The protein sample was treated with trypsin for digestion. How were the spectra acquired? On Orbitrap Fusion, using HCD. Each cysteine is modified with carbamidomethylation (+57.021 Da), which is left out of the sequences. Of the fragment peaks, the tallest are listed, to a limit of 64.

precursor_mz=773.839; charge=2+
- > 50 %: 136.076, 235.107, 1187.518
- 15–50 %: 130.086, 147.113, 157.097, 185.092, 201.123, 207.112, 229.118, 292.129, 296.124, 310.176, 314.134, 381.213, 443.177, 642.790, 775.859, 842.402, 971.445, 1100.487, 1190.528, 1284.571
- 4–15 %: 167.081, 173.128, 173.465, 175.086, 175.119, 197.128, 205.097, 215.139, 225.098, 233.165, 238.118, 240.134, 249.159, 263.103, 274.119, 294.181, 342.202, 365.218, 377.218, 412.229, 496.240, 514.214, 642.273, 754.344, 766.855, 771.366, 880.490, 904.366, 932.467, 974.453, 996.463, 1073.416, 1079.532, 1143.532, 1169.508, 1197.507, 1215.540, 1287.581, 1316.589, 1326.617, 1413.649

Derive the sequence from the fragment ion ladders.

The precursor, m/z 773.839 with charge state 2+, has neutral mass 1545.663 Da.

y ions, from the C-terminus, starting at water plus a proton (19.018):
y1 147.113: +128.095 = K
y2 310.176: +163.063 = Y
y3 381.213: +71.037 = A
y4 496.240: +115.027 = D
y6 771.366: +275.126 = tentatively F + Q, or K + M(+15.99), order unknown
y7 842.402: +71.036 = A
y8 971.445: +129.043 = E
y9 1100.487: +129.042 = E
y10 1187.518: +87.031 = S
y11 1284.571: +97.053 = P
Interval from the last y ion to the full peptide (MH+): 262.10 = tentatively D + F, or M + M, order unknown

b ions read from the N-terminal end; the starting point is a proton (1.007):
b2 263.103: +262.096 = tentatively D + F, or M + M, order unknown
b(n) 904.366: +641.263 = residues left unassigned

Joining the ladders at b 904.366 and y 771.366: 128.05 = Q
Joining the ladders at b 904.366 and y 496.240: 147.07 = F

Combined: {262.096}PSEEAQFDAYK. These steps give only the mass of each gap.

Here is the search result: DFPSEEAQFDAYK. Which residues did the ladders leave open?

262.096 = DF (calculated 262.095)
Whole peptide: calculated 1545.662 Da, measured 1545.663.

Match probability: 99%
Fragment annotation:
130.086 y1-NH3
136.076 Y immonium
147.113 y1
157.097 internal PS-CO
167.081 internal PS-H2O
185.092 internal PS
235.107 a2
263.103 b2
296.124 internal PSE-H2O
310.176 y2
314.134 internal PSE
381.213 y3
443.177 internal PSEE
496.240 y4
514.214 internal PSEEA
642.273 internal PSEEAQ
642.790 y11++
754.344 y6-NH3
771.366 y6
842.402 y7
904.366 b8
971.445 y8
1100.487 y9
1169.508 y10-H2O
1187.518 y10
1284.571 y11
Likely interfering peptide: FGSLFDATQTM[Oxidation]VSK, charge 2, m/z 774.37; its peaks: b2 205.097, b3 292.129, y9 996.463, y10 1143.532, b11 1215.540